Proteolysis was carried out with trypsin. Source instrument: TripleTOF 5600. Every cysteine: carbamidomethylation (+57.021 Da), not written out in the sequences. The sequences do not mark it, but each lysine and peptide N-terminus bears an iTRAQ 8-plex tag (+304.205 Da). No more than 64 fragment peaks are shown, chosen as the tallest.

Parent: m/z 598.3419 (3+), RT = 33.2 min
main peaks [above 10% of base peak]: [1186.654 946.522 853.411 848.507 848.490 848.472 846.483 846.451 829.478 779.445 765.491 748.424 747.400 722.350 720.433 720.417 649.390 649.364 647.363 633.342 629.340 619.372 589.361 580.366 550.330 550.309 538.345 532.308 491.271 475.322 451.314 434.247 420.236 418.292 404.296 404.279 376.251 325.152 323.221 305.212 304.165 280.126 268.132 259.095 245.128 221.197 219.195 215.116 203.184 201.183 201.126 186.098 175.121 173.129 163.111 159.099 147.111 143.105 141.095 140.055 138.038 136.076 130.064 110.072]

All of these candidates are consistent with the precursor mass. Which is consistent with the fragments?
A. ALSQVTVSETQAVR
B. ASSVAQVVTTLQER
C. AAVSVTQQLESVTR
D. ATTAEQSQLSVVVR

ASSVAQVVTTLQER, option B.

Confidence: 0.99
Peak labels: y1 175.121, y2 304.165, intact tag 305.212, b1 376.251, b3-H2O 532.308, b3 550.309, b4 649.390, b5 720.417, y6 747.400, y7 846.483, b6 848.472